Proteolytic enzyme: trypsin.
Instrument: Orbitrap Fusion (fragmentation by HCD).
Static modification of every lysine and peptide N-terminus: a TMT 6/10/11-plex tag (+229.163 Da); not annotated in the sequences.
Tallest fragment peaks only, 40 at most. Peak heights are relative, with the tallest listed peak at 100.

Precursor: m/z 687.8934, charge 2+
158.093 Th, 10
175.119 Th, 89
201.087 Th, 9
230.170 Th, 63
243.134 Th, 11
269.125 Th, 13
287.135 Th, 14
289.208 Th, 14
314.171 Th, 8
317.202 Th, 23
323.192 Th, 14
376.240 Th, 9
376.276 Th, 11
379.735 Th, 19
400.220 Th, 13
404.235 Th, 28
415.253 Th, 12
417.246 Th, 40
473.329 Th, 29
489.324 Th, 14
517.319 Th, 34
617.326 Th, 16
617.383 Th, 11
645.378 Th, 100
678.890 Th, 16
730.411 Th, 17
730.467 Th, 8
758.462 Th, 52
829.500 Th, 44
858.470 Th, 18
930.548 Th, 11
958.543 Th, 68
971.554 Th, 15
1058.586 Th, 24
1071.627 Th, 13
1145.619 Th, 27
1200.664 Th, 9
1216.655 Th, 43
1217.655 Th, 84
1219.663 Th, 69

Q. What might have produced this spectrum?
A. SSLQLAELER, very high, 99%

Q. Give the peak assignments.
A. [(158.093, "y1-NH3"), (175.119, "y1"), (201.087, "int(AE)"), (230.170, "tag ion"), (243.134, "int(EL)"), (287.135, "y2-NH3"), (289.208, "a1"), (314.171, "int(LAE)"), (317.202, "b1"), (376.240, "a2"), (400.220, "y3-NH3"), (404.235, "b2"), (417.246, "y3"), (489.324, "a3"), (517.319, "b3"), (617.326, "y5"), (617.383, "a4"), (645.378, "b4"), (678.890, "parent-H2O^2"), (730.411, "y6"), (730.467, "a5"), (758.462, "b5"), (829.500, "b6"), (858.470, "y7"), (930.548, "a7"), (958.543, "b7"), (971.554, "y8"), (1058.586, "y9"), (1071.627, "b8"), (1200.664, "b9")]

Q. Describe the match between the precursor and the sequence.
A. Calc. m/z 687.8931, error +0.4 ppm.

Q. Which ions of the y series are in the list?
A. y1, y3, y5, y6, y7, y8 and y9.

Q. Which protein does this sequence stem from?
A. Arginine-hydroxylase NDUFAF5, mitochondrial (Dmel\CG8067, Q7K1S1), residues 184 to 193.